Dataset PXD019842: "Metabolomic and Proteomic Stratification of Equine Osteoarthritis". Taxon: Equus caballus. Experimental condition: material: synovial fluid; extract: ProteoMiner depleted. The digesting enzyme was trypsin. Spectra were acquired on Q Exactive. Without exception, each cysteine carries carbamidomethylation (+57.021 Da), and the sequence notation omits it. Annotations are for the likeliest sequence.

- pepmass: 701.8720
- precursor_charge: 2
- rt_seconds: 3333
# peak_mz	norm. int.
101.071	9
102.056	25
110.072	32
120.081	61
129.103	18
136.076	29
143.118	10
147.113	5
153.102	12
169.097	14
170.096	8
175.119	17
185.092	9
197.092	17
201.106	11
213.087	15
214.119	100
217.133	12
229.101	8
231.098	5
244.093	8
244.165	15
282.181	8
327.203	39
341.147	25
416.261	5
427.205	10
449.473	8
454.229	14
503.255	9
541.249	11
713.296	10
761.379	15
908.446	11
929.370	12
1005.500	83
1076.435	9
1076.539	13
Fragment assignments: 101.071 = imm(Q) | 102.056 = imm(E) | 120.081 = imm(F) | 169.097 = int AP | 197.092 = b2-NH3 | 214.119 = b2 | 282.181 = int LAP | 327.203 = b3 | 416.261 = y3 | 503.255 = y8(2+) | 761.379 = y6 | 908.446 = y7 | 1005.500 = y8 | 1076.539 = y9
Candidate: VNLAPFSEELRQ 0.99
Calculated monoisotopic mass: 1401.7252 Da
Precursor error: +3.0 ppm
Bond coverage: 6 of 11
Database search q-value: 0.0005
Source protein: Apolipoprotein A-I (APOA1, A0A9L0RR06)
Protein positions: 169-180
Neutral mass: 1401.729 Da
Termini: one end was not made by the enzyme
Order not shown by the fragments: V1-N2, S7-E9, L10-Q12